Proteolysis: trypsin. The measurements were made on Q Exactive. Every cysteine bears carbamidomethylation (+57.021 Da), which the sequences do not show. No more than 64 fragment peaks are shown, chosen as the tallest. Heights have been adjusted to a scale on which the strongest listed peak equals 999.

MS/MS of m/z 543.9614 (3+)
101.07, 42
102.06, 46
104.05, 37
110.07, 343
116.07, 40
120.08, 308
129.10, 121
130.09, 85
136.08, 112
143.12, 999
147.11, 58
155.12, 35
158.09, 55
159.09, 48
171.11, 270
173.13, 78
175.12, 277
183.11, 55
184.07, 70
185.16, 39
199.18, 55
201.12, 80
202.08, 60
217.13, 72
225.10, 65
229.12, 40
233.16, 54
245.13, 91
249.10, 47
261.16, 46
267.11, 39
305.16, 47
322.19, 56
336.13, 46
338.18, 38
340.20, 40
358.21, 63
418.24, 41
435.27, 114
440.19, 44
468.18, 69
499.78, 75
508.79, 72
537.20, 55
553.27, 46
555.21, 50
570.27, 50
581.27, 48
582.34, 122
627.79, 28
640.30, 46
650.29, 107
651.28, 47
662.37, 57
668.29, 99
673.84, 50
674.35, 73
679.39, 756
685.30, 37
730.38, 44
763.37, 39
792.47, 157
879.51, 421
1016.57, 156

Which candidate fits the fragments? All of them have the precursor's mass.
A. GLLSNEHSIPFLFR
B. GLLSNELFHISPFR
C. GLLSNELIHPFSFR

A, peptide GLLSNEHSIPFLFR.

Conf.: near certain, 99%
Annotation: 102.06 is imm. E; 110.07 is imm. H; 120.08 is imm. F; 143.12 is a2+; 158.09 is y1-NH3+; 171.11 is b2+; 173.13 is int(LS-CO); 175.12 is y1+; 183.11 is int(LS-H2O); 184.07 is int(SN-H2O); 201.12 is int(LS); 202.08 is int(SN); 217.13 is int(PF-CO); 225.10 is int(HS); 233.16 is int(FL-CO); 245.13 is int(PF); 249.10 is int(EH-H2O); 261.16 is int(FL); 267.11 is int(EH); 305.16 is y2-NH3+; 322.19 is y2+; 338.18 is int(HSI); 340.20 is y5++; 358.21 is int(IPF); 418.24 is y3-NH3+; 435.27 is y3+; 468.18 is int(SNEH); 499.78 is y8-H2O++; 508.79 is y8++; 582.34 is y4+; 662.37 is y5-NH3+; 673.84 is y11++; 679.39 is y5+; 792.47 is y6+; 879.51 is y7+; 1016.57 is y8+